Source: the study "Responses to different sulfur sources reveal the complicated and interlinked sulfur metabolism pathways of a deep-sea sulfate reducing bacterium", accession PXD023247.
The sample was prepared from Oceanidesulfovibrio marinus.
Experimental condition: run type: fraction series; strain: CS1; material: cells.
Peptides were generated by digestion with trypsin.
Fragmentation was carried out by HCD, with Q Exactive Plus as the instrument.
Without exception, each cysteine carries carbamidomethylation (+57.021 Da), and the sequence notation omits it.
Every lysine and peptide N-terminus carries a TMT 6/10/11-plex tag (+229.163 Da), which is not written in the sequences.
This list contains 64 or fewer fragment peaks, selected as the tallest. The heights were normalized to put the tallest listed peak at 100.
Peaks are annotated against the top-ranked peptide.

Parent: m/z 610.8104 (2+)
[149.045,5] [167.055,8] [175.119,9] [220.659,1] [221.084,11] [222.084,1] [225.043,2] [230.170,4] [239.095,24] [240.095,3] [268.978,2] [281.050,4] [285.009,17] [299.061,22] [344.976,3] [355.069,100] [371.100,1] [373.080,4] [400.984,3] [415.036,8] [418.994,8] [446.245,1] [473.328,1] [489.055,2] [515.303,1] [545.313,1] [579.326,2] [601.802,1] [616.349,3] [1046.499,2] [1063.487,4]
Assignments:
- 175.12: y1
- 230.17: whole tag
- 616.35: b4
- 1046.50: b8
- 545.31: b3
- 446.25: b2
- 601.80: p-H2O²⁺
Plausible peptides: {"SEVAPSMDR": "90%"}
Mods: only the fixed ones | Calculated mass: 1219.6070 Da | Error: -0.6 ppm | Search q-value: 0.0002 | Neutral mass: 1219.606 Da | Order taken from the database: S1-E2, P5-D8